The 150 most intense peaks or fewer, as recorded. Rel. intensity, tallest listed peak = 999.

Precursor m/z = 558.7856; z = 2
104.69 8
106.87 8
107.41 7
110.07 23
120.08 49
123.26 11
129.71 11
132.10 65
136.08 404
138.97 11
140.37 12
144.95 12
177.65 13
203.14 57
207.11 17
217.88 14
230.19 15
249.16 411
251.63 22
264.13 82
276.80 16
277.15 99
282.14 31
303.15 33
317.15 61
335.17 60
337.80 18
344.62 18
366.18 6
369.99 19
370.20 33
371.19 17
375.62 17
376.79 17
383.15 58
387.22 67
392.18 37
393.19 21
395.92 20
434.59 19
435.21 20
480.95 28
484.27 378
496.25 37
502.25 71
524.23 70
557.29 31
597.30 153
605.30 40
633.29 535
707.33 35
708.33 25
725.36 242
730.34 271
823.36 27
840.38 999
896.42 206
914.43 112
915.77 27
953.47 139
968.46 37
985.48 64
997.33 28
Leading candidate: HLHNMPPSAL (confidence 98%)
Mods: none | Formula: C49H77N15O13S | Error: +1.8 ppm | Share of listed intensity explained: 38% | Taxon: Homo sapiens | Precursor neutral mass: 1115.557 Da
Ions assigned: 132.10 y1, 203.14 y2, 387.22 y4, 484.27 y5, 502.25 b4, 633.29 b5, 317.15 b5^2+, 730.34 b6, 914.43 b8, 370.20 b3-18, 896.42 b8-18, 605.30 a5, 264.13 internal PPS-18, 282.14 internal PPS, 383.15 internal HNM, 110.07 imm H

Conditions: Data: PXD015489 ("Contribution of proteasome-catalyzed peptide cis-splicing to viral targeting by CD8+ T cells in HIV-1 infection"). Source species: Homo sapiens. Conditions of this sample: strain: CD4.221 HLA-C*03:03 transfectant; material: B cell line cells; treatment: HIV-1 NL4-3 infection; extract: HLA class I-bound peptides (W6/32 immunoprecipitation). Digestion enzyme: none used. MS/MS acquired on Orbitrap Fusion Lumos.